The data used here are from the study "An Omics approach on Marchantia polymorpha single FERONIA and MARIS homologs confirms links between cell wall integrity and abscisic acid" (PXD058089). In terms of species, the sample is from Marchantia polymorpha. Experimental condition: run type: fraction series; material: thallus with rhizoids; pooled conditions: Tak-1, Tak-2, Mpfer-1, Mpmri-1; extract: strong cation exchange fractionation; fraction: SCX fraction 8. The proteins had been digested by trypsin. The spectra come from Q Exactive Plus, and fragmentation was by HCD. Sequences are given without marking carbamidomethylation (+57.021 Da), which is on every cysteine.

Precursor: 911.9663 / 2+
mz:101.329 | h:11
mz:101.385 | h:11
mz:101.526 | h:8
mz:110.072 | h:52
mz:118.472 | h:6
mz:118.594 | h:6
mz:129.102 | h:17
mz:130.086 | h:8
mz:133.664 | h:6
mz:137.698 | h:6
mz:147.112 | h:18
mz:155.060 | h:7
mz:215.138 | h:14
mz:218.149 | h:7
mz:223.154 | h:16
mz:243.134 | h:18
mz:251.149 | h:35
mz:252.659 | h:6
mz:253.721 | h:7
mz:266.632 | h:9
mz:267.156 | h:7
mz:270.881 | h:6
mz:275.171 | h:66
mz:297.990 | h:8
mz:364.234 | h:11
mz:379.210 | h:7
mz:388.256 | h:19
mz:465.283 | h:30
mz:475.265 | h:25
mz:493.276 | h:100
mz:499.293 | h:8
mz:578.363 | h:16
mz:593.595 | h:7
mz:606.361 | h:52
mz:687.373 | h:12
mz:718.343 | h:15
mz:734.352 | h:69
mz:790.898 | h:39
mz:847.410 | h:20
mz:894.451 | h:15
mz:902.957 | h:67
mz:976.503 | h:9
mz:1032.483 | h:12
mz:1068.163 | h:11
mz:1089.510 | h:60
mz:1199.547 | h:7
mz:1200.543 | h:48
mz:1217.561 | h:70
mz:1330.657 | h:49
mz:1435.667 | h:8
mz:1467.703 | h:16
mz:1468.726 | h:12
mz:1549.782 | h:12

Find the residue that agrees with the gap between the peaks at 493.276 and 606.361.
The gap equals 113.085 and corresponds to leucine or isoleucine (L/I), which has a residue mass of 113.084.

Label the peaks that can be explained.
mz,ion
147.112,y(1)
218.149,y(2)
275.171,y(3)
388.256,y(4)
687.373,y(7)
847.410,y(8)
1032.483,y(10)
1089.510,y(11)
1217.561,y(12)
1330.657,y(13)
1467.703,y(14)
734.352,y(14)(2+)
790.898,y(15)(2+)
243.134,b(2)
493.276,b(4)
606.361,b(5)
976.503,b(9)
1435.667,b(13)
718.343,b(13)(2+)
129.102,y(1)-18
130.086,y(1)-17
499.293,y(5)-17
1200.543,y(12)-17
475.265,b(4)-18
215.138,a(2)
465.283,a(4)
578.363,a(5)
902.957,prec-18(2+)
223.154,LH-28 internal
251.149,LH internal
364.234,ILH internal
379.210,HIQ internal
110.072,imm(H)

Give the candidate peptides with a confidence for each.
{"EILHIQGGQCGNQIGAK": "almost certain"}